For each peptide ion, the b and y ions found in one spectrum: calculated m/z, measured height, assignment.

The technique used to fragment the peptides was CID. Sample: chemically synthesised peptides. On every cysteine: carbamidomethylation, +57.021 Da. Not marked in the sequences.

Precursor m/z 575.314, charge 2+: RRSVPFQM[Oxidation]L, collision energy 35
279.137=11 <y2>
298.685=1 <b5(2+)>
313.210=16 <b2>
372.219=14 <b6(2+)>
400.242=8 <b3>
407.196=6 <y3>
436.248=53 <b7(2+)>
499.310=51 <b4>
509.766=100 <b8(2+)>
554.264=4 <y4>
596.363=1 <b5>
651.317=74 <y5>
743.431=4 <b6>
750.385=14 <y6>
837.417=3 <y7>
871.490=9 <b7>
993.519=3 <y8>
1018.525=3 <b8>

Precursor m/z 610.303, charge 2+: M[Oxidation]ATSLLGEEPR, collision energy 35
175.119=1 <y1>
219.080=18 <b2>
272.172=26 <y2>
294.143=1 <y5(2+)>
320.127=9 <b3>
401.214=29 <y3>
407.159=2 <b4>
407.227=2 <y7(2+)>
450.743=1 <y8(2+)>
501.267=2 <y9(2+)>
520.244=18 <b5>
530.257=11 <y4>
536.785=1 <y10(2+)>
587.278=100 <y5>
633.328=29 <b6>
690.349=4 <b7>
700.362=61 <y6>
813.446=14 <y7>
819.392=18 <b8>
900.479=35 <y8>
948.434=20 <b9>
1001.526=25 <y9>
1045.487=1 <b10>
1072.563=3 <y10>

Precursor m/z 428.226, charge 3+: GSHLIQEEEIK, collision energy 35
145.061=1 <b2>
147.113=8 <y1>
195.123=1 <y3(2+)>
198.106=1 <b4(2+)>
254.648=7 <b5(2+)>
260.197=39 <y2>
282.120=2 <b3>
318.677=29 <b6(2+)>
324.166=2 <y5(2+)>
383.198=12 <b7(2+)>
388.195=33 <y6(2+)>
389.239=15 <y3>
395.204=9 <b4>
447.719=11 <b8(2+)>
501.279=3 <y8(2+)>
508.288=39 <b5>
512.241=26 <b9(2+)>
518.282=41 <y4>
568.783=10 <b10(2+)>
569.809=2 <y9(2+)>
613.325=2 <y10(2+)>
636.346=12 <b6>
647.325=100 <y5>
765.389=4 <b7>
775.383=10 <y6>
888.467=1 <y7>
894.432=2 <b8>
1023.474=2 <b9>